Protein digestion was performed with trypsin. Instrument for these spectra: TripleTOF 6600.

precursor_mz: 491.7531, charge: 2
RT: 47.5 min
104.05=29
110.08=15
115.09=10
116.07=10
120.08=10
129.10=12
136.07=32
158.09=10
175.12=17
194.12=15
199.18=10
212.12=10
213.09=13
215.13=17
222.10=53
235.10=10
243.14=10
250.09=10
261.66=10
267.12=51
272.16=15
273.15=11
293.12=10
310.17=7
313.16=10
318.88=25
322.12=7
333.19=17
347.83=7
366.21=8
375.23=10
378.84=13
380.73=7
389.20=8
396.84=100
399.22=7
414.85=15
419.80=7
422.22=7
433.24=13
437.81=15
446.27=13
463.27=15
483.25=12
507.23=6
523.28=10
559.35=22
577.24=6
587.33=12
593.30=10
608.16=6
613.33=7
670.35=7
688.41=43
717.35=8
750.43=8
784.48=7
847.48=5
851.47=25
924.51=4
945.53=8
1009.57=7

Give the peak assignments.
175.12 = y1 +R | 333.19 = y3 +TG | 446.27 = y4 +I | 559.35 = y5 +L | 688.41 = y6 +E | 851.47 = y7 +Y | 158.09 = y1-NH3 | 267.12 = a2 | 483.25 = parent-NH3(2+) | 104.05 = imm M | 136.07 = imm Y

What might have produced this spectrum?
{"MYELITGR": "almost certain, 99%"}

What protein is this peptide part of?
2-oxoglutarate dehydrogenase E1/E2 component (odhA, Q8NRC3), residues 760 to 767.

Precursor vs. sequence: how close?
m/z (calc) = 491.7550; error = -3.8 ppm.

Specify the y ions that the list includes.
y1, y3, y4, y5, y6 and y7.